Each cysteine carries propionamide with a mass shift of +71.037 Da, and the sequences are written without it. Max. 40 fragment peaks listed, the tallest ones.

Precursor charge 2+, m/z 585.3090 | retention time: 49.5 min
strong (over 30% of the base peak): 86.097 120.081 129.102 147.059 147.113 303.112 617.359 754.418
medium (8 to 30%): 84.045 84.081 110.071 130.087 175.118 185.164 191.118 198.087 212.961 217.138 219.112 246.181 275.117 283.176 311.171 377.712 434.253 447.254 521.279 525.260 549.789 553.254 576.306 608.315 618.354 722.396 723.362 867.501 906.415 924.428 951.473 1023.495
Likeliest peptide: AGCIHGLSNVK - secure, 99%
Mods: only the fixed ones
Elemental formula: C49H84N16O15S
Monoisotopic mass: 1168.6023 Da
Mass error: +1.0 ppm
Backbone bonds with an ion: 8 of 10
Protein: Isocitrate dehydrogenase [NADP], mitochondrial (IDH2, Q04467)
Position in protein: 416-426
Observed mass: 1168.603 Da
Peptide ends: one end was not made by the enzyme
Explained peaks: immonium K-NH3 (84.08), immonium L/I (86.10), immonium H (110.07), y1-H2O (129.10), y1-NH3 (130.09), y1 (147.11), y2 (246.18), a3 (275.12), b3 (303.11), y7++ (377.71), y8++ (434.25), y4 (447.25), y9++ (521.28), a5 (525.26), y10++ (549.79), b5 (553.25), parent-H2O++ (576.31), y6 (617.36), b7 (723.36), y7 (754.42), y8 (867.50), b9-H2O (906.42), b9 (924.43), b10 (1023.50)

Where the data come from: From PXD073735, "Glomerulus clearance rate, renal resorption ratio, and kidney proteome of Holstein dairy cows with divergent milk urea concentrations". The sample comes from Bos taurus. Cleavage enzyme: trypsin. These spectra were measured on Q Exactive HF.